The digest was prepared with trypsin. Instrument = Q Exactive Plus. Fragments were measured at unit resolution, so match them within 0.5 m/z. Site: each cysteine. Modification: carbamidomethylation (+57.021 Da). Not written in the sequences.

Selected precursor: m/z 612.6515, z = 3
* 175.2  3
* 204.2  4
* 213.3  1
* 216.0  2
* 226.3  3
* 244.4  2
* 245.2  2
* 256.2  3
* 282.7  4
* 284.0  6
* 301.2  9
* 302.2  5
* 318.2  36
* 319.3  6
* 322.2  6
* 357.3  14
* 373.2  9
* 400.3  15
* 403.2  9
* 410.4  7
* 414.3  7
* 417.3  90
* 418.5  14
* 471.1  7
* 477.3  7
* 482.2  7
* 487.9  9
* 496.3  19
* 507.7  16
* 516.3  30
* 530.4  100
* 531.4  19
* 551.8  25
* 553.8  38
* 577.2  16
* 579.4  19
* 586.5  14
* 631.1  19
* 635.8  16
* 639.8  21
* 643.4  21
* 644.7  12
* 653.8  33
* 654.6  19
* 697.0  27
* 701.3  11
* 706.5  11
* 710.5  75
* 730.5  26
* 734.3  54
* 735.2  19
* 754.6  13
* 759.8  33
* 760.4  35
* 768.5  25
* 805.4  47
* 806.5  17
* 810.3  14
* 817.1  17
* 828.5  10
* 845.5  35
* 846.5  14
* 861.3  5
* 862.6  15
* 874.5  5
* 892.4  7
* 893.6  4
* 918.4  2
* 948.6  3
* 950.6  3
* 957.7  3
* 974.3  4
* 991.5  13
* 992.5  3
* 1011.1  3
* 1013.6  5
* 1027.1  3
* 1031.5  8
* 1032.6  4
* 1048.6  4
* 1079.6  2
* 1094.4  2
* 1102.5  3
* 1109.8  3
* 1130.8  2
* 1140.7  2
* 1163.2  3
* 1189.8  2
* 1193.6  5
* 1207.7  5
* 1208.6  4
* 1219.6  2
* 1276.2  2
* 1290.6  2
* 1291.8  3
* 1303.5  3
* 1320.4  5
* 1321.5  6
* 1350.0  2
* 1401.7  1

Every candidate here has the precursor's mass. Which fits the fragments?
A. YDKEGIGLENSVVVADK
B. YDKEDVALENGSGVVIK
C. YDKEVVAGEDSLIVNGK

YDKEVVAGEDSLIVNGK, labeled C. The b and y ion matches total 6 for A, 4 for B and 27 for C.

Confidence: 99%
Ion assignments:
y3-NH3+: 301.2
y3+: 318.2
y6++: 322.2
y4-NH3+: 400.3
b7++: 403.2
y8-H2O++: 414.3
y4+: 417.3
y9++: 487.9
b9++: 496.3
y10++: 516.3
y5+: 530.4
y5+ 13C: 531.4
y11++: 551.8
b10++: 553.8
y6+: 643.4
b12++: 653.8
b13-H2O++: 701.3
b13++: 710.5
y7+: 730.5
b6+: 734.3
b6+ 13C: 735.2
b14++: 759.8
b7+: 805.4
b7+ 13C: 806.5
b15++: 817.1
y8+ or b16++: 845.5
b9+: 991.5
b9+ 13C: 992.5
y10+: 1031.5
y10+ 13C: 1032.6
y11+: 1102.5
b11+: 1193.6
b13-H2O+: 1401.7